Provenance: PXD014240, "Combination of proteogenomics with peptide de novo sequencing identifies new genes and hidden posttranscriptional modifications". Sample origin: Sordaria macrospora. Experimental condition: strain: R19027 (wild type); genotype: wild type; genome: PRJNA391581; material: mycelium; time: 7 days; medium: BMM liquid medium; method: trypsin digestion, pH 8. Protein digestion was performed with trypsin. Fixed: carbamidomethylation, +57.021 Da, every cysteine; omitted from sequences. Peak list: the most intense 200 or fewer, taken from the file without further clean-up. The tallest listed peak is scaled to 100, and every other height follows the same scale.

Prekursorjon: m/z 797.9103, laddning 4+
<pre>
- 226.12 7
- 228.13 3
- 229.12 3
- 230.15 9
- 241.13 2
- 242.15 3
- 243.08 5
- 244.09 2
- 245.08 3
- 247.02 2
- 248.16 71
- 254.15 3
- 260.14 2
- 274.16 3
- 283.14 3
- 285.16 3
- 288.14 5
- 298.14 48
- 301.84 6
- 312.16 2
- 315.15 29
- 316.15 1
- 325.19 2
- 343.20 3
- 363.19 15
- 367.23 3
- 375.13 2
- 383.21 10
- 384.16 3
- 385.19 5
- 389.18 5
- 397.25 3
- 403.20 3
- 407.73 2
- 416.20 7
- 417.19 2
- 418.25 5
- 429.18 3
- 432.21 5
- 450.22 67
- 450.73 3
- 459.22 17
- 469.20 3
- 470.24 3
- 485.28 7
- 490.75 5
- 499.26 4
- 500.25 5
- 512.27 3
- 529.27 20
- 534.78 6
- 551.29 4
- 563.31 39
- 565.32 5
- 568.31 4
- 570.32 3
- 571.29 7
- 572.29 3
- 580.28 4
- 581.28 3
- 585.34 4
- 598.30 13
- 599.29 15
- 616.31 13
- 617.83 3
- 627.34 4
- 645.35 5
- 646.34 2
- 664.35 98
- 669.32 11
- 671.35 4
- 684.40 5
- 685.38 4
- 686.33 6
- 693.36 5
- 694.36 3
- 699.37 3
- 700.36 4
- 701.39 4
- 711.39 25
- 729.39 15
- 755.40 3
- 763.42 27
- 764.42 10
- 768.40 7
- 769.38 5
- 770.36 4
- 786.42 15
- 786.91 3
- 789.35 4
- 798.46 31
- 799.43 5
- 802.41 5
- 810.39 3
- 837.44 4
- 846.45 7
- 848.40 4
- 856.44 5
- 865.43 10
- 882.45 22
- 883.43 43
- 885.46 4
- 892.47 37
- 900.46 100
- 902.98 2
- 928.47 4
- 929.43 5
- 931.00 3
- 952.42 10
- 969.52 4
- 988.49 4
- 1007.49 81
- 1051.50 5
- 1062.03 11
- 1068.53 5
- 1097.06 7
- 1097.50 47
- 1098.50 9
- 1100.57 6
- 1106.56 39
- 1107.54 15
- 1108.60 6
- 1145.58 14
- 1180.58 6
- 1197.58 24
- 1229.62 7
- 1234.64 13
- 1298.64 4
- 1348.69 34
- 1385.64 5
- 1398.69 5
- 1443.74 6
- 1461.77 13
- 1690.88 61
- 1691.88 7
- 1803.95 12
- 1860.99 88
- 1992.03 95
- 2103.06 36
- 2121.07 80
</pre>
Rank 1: LTWQSIGNPAEMGITQLNKVDEVTISDTK - confident
PTMs: none; Calculated monoisotopic mass: 3187.6071 Da; Mass error: +1.6 ppm; Explained intensity: 73%; Cleavages seen: 22 of 28; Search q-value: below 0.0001; Protein's organism: Sordaria macrospora; Measured neutral mass: 3187.612 Da; Order taken from the database: L1-Q4, P9-A10, T15-Q16, T28-K29
Peak identities: 900.46 b8+, 664.35 y6+, 1992.03 y18+, 1860.99 y17+, 1007.49 y9+, 2121.07 y19+, 248.16 y2+, 450.22 y4+, 1690.88 y15+, 298.14 internal PAE, 883.43 b8-NH3+, 563.31 y5+, 1106.56 y10+, 892.47 y8+, 2103.06 y19-H2O+, 1348.69 y12+, 315.15 internal WQ, 763.42 y7+, 711.39 b6-H2O+, 1197.58 b11+, 882.45 b8-H2O+, 529.27 b4+, 786.42 b7+, 363.19 y3+, 729.39 b6+, 1461.77 y13+, 598.30 b5-H2O+, 616.31 b5+, 1234.64 y11+, 1803.95 y16+, 383.21 b3-H2O+, 230.15 y2-H2O+, 1691.88 y15+ M+1, 768.40 b7-H2O+, 1180.58 b11-NH3+, 1385.64 b13+, 1068.53 b10+, 769.38 b7-NH3+, 1051.50 b10-NH3+, 432.21 y4-H2O+, 701.39 a6+, 837.44 y15-NH3++, 931.00 y17++, 228.13 internal LN, 285.16 internal IGN, 343.20 internal ITQ, 617.83 y11++, 242.15 internal QL, 429.18 internal PAEM, 229.12 internal EV, 245.08 internal DE, 325.19 internal ITQ-H2O, 316.15 internal ISD